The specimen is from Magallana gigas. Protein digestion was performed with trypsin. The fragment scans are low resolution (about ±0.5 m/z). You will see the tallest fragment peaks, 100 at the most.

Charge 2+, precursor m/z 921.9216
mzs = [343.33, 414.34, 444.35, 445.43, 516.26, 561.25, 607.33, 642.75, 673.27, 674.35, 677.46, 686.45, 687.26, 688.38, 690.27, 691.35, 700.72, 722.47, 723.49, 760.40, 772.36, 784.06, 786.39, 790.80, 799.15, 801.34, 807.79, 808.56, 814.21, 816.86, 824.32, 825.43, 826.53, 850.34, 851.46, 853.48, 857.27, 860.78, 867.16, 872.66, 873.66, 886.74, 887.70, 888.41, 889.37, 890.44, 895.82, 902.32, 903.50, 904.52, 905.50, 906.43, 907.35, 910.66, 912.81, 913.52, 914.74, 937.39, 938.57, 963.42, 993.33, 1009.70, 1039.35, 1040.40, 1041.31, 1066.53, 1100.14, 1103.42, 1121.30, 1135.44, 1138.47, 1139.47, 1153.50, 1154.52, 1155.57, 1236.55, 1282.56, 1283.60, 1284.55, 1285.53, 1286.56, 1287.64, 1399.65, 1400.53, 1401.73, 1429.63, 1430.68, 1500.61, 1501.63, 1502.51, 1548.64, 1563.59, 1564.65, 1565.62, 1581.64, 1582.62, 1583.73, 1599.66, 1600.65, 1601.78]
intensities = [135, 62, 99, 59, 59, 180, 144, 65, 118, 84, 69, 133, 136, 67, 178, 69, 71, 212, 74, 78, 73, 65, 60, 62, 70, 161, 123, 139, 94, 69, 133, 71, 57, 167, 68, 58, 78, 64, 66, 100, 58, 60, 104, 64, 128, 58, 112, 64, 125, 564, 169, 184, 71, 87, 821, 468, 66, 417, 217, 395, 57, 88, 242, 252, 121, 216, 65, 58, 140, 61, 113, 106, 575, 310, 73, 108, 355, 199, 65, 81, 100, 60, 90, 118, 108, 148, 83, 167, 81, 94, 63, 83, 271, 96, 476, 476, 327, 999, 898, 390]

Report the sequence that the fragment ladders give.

Precursor m/z 921.9216, charge 2+, neutral mass 1841.829 Da.

y-ion ladder, read starting at the C-terminus, from H2O plus a proton (19.018):
y? 343.33: +324.31 = a gap, not read here
y? 444.35: +101.02 = T
y? 607.33: +162.98 = Y
y? 722.47: +115.14 = D
y? 850.34: +127.87 = K/Q
y? 937.39: +87.05 = S
y? 1066.53: +129.14 = E
y? 1153.50: +86.97 = S
y? 1282.56: +129.06 = E
y? 1429.63: +147.07 = F
Remainder from the last y ion to MH+: 413.21 = a gap, not read here

b ions read from the N-terminal end; the starting point is a proton (1.007):
b? 561.25: +560.24 = a gap, not read here
b? 690.27: +129.02 = E
b? 906.43: +216.16 = a gap, perhaps C + L/I, or D + T, or E + S
b? 993.33: +86.90 = S
b? 1236.55: +243.22 = a gap, perhaps D + K/Q, or E + N, or G + W, or R + S
b? 1399.65: +163.10 = Y
b? 1500.61: +100.96 = T
b? 1599.66: +99.05 = V
The last b ion falls 225.17 short of MH+ minus water, which corresponds to a gap, perhaps K/Q + P

Result: <413.21>FESES(K/Q)DYTV<225.17>, incomplete where a mass is shown.

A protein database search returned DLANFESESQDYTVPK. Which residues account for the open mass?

413.21 Da is DLAN, whose residues add up to 413.191.
225.17 Da is PK, whose residues add up to 225.148.
Total: 1841.832 Da calculated, 1841.829 Da from the precursor.

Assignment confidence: 99%
Identified fragments: [(343.33, "y3"), (444.35, "y4"), (607.33, "y5"), (722.47, "y6"), (850.34, "y7"), (937.39, "y8"), (1066.53, "y9"), (1153.50, "y10"), (1282.56, "y11"), (1429.63, "y12"), (772.36, "y13++"), (807.79, "y14++"), (561.25, "b5"), (690.27, "b6"), (906.43, "b8"), (993.33, "b9"), (1236.55, "b11"), (1399.65, "b12"), (1500.61, "b13"), (1599.66, "b14"), (1135.44, "y10-H2O"), (673.27, "b6-NH3"), (760.40, "b7-NH3"), (888.41, "b8-H2O"), (889.37, "b8-NH3"), (1103.42, "b10-H2O"), (1581.64, "b14-H2O"), (912.81, "precursor-H2O++"), (691.35, "b6 M+1"), (723.49, "y6 M+1"), (851.46, "y7 M+1"), (890.44, "b8-NH3 M+1"), (907.35, "b8 M+1"), (938.57, "y8 M+1"), (1154.52, "y10 M+1"), (1283.60, "y11 M+1"), (1430.68, "y12 M+1"), (1501.63, "b13 M+1"), (1582.62, "b14-H2O M+1"), (1600.65, "b14 M+1")]